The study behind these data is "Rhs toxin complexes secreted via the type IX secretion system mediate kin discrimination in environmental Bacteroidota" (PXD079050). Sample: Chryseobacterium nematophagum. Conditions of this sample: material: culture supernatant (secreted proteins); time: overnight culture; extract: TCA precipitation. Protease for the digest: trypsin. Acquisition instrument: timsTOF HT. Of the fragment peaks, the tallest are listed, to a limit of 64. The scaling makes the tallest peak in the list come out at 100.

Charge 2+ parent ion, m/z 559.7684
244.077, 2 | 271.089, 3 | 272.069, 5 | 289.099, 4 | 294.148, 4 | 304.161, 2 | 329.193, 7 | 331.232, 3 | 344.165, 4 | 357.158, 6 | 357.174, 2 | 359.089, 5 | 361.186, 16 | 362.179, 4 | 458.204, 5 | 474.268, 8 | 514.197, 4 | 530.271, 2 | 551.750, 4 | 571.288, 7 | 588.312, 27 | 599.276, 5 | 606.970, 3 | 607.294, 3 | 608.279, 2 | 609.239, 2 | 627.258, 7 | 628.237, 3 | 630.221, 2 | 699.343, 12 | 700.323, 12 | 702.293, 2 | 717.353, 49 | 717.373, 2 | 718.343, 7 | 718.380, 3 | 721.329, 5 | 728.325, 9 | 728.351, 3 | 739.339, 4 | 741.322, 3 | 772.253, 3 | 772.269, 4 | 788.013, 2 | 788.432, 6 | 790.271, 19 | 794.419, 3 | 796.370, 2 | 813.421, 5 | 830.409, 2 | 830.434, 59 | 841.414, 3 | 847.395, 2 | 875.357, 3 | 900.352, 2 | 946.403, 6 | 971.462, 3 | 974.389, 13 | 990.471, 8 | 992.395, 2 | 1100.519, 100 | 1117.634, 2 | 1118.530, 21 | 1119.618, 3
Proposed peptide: QC[Carbamidomethyl]IENIGER, 99%
Mods: carbamidomethylation on C2 | Explained intensity: 47% | Bonds covered: 7 of 8 | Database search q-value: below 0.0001 | Protein's organism: Chryseobacterium nematophagum | Neutral mass: 1117.522 Da
Assigned peaks:
271.089: b2-H2O
272.069: b2-NH3
289.099: b2
304.161: y2
361.186: y3
474.268: y4
514.197: b4-NH3
571.288: y5-NH3
588.312: y5
627.258: b5-H2O
628.237: b5-NH3
699.343: y6-H2O
700.323: y6-NH3
717.353: y6
741.322: b6-NH3
813.421: y7-NH3
830.434: y7
990.471: y8
1118.530: parent